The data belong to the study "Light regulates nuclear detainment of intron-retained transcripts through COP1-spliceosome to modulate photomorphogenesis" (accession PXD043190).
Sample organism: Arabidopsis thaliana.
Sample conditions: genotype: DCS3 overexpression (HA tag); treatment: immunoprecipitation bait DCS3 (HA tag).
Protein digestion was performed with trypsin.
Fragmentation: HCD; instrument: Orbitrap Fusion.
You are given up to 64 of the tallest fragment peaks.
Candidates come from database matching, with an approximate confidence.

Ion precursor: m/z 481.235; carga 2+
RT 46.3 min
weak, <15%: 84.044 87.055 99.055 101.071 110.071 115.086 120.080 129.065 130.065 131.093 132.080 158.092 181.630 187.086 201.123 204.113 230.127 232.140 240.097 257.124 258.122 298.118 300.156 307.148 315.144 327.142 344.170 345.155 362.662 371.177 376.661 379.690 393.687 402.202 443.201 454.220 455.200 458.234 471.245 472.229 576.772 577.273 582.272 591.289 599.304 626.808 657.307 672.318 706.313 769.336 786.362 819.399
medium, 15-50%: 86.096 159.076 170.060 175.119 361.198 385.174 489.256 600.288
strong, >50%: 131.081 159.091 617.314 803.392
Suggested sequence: SAWQQWR
Confidence in the match: 99%
Mods: none
Formula: C44H60N14O11
Theoretical neutral mass: 960.4566 Da
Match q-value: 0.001
Protein match: Beta-galactosidase (lacZ, P00722)
Residues: 716-722
Organism: Escherichia coli
Specificity: one end was not made by the enzyme
Order not fixed by the main ion series: S1-A2
Matched peaks: 175.12 = y1, 361.20 = y2, 489.26 = y3, 617.31 = y4, 803.39 = y5, 402.20 = y5^2+, 159.08 = b2, 345.16 = b3, 158.09 = y1-17, 344.17 = y2-17, 471.25 = y3-18, 599.30 = y4-18, 600.29 = y4-17, 786.36 = y5-17, 393.69 = y5-17^2+, 327.14 = b3-18, 455.20 = b4-18, 769.34 = b6-18, 131.08 = a2, 472.23 = precursor-18^2+, 230.13 = internal-AW-28, 257.12 = internal-QQ, 258.12 = internal-AW, 315.14 = internal-WQ, 443.20 = internal-WQQ, 84.04 = Q-17 immonium, 101.07 = Q immonium, 159.09 = W immonium